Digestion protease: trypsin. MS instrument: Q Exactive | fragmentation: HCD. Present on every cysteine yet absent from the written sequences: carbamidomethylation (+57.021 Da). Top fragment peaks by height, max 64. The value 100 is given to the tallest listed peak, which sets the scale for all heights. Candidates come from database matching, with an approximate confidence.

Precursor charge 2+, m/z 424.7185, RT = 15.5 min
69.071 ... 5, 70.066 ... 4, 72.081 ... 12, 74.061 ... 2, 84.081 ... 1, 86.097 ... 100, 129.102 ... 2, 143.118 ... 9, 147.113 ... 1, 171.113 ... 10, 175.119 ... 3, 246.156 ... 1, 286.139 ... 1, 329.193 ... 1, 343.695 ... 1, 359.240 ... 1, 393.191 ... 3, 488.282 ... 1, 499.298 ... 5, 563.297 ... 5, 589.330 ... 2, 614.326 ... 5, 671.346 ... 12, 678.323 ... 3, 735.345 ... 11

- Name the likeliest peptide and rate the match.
  - IGDGIM(ox)AR (confidence 0.99)

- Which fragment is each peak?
  86.10 (Imm-L/I), 143.12 (a2), 171.11 (b2), 175.12 (y1), 246.16 (y2), 286.14 (b3), 329.19 (y3-CH4SO), 393.19 (y3), 499.30 (y5-CH4SO), 563.30 (y5), 614.33 (y6-CH4SO), 671.35 (y7-CH4SO), 678.32 (y6), 735.35 (y7)

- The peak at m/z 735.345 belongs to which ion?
  The ion observed at m/z 735.345 is y7. It represents the last 7 residues (GDGIMAR), charge 1+.